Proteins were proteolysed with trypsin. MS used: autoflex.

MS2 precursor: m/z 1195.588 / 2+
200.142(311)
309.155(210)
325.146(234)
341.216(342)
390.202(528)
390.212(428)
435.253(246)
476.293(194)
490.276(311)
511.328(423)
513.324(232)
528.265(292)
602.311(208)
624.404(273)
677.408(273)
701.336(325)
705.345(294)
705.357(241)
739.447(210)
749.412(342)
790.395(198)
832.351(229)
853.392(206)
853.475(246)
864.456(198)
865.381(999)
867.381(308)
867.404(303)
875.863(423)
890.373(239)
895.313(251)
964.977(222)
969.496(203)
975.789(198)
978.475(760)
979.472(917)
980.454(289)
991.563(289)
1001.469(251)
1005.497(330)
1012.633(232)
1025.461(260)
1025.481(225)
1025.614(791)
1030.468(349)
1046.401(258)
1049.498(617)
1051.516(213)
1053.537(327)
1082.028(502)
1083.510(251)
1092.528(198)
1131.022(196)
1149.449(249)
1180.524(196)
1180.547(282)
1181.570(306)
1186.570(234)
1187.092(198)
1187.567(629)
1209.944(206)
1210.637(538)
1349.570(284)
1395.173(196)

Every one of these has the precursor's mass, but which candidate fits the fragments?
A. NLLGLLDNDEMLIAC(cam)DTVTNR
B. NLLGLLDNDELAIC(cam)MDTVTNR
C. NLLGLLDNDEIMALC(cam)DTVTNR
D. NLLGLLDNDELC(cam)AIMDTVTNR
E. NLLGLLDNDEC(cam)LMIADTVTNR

Choice C (NLLGLLDNDEIMALC(cam)DTVTNR). Tally of matched b and y ions: 11 for A, 11 for B, 14 for C, 11 for D and 9 for E.

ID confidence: firm, 99%
Peaks accounted for:
200.142  a2
341.216  b3
390.212  y3
511.328  b5
624.404  b6
705.357  y6
739.447  b7
853.475  b8
865.381  y7
978.475  y8
979.472  y8 iso1
1025.481  y18 2+
1049.498  y9
1082.028  y19 2+
1180.547  y10
1186.570  p-H2O 2+
1187.092  p-NH3 2+
1210.637  b11